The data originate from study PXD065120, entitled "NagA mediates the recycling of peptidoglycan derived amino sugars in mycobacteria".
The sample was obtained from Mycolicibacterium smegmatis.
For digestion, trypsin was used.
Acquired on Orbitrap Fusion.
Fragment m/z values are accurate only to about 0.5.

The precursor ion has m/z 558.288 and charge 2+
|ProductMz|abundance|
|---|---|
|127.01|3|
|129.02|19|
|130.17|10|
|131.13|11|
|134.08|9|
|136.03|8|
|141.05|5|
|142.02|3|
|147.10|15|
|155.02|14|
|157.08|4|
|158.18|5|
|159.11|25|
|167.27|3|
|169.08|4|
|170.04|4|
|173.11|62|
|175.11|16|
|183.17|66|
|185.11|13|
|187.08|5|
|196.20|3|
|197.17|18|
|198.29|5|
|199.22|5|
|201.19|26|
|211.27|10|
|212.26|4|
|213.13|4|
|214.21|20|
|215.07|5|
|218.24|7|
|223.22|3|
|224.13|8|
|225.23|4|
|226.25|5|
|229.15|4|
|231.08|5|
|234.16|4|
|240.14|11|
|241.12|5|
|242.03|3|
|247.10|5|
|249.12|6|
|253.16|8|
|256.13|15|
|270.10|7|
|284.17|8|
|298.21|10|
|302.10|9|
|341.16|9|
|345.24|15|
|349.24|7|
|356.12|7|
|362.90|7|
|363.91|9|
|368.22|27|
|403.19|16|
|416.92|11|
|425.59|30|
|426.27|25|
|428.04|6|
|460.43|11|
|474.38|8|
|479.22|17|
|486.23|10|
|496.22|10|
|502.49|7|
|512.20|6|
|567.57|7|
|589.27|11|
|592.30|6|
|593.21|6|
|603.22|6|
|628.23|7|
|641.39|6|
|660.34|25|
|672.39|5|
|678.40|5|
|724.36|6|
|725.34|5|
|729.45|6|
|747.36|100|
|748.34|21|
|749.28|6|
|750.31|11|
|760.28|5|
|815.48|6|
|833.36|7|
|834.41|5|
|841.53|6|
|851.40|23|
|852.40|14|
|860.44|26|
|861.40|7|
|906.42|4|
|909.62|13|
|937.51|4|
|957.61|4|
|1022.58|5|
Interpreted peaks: 175.11: y1 +R, 345.24: y3 +VA, 589.27: y5 +ED, 660.34: y6 +A, 747.36: y7 +S, 860.44: y8 +I, 479.22: y9++ +P, 159.11: b2 +TG, 256.13: b3 +P, 157.08: y1-H2O, 158.18: y1-NH3, 229.15: y2-NH3, 729.45: y7-H2O, 141.05: b2-H2O, 131.13: a2, 341.16: a4, 748.34: y7 iso1, 861.40: y8 iso1
What it could be: {"TGPISAEDVAR": "99%"}
Modifications: none; Theoretical neutral mass: 1114.5619 Da; Share of listed intensity explained: 28%; Backbone bonds with an ion: 7 of 10; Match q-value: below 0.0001; Observed mass: 1114.561 Da